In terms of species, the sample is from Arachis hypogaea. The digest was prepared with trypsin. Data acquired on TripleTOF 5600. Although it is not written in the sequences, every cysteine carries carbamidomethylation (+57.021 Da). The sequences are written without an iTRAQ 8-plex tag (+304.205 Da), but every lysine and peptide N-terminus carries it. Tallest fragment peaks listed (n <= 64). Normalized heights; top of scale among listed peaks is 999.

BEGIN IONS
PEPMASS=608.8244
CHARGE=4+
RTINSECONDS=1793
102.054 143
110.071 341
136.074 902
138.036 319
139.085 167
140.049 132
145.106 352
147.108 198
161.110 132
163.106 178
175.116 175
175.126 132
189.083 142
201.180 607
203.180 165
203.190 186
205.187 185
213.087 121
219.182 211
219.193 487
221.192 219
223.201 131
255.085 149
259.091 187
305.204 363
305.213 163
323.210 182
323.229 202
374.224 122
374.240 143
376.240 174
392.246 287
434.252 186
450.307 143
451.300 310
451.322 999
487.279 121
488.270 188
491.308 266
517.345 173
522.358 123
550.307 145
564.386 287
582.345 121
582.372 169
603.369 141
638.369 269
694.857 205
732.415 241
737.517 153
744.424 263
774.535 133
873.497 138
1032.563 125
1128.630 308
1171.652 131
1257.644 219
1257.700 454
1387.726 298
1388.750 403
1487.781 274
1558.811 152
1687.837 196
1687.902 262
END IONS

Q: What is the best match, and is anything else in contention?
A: {"KFEDEMVAEYMK": 0.99}

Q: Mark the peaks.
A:
y1: 451.322
b1: 737.517
b4: 1128.630
b5: 1257.700
b6: 1388.750
b6^2: 694.857
b7: 1487.781
b8: 1558.811
b9: 1687.902
immonium Y: 136.074
cleaved tag: 305.213

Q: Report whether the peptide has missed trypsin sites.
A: No cut occurred after K1, so the count is 1.

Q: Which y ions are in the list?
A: y1.

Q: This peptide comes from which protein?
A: Small ribosomal subunit protein mS35 mitochondrial conserved domain-containing protein (Ahy_A03g010261, A0A445DLP5), residues 237 to 248.